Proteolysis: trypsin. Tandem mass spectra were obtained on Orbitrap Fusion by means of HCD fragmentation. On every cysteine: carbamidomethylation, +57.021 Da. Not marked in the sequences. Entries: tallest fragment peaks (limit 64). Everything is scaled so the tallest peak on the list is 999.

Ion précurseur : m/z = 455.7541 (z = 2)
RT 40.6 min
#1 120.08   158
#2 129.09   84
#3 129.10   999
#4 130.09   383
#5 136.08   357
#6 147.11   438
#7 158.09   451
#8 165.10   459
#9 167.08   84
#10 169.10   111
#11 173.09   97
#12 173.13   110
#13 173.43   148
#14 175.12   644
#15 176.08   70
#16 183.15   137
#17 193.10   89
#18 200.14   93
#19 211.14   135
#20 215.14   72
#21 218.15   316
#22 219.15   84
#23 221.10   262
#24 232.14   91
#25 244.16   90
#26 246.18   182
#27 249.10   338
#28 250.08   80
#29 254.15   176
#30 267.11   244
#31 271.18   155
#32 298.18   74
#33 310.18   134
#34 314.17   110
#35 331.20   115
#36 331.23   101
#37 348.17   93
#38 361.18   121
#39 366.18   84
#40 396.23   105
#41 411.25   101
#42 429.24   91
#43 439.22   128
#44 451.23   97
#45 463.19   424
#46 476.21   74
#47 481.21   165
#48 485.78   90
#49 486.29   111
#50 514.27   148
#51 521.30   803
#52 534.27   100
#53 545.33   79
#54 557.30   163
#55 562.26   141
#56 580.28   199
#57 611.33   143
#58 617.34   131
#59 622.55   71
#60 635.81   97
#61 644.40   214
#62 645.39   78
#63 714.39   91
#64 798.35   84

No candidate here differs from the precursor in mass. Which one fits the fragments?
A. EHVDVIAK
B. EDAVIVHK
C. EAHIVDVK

A fits best. Count of matched b and y ions: 9 for A, 1 for B and 3 for C.

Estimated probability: 0.99
Matched peaks: 129.10 (y1-H2O) | 130.09 (y1-NH3) | 147.11 (y1) | 200.14 (y2-H2O) | 218.15 (y2) | 249.10 (b2-H2O) | 267.11 (b2) | 314.17 (VDV internal) | 331.23 (y3) | 348.17 (b3-H2O) | 366.18 (b3) | 451.23 (HVDV internal) | 463.19 (b4-H2O) | 481.21 (b4) | 545.33 (y5) | 562.26 (b5-H2O) | 580.28 (b5) | 644.40 (y6)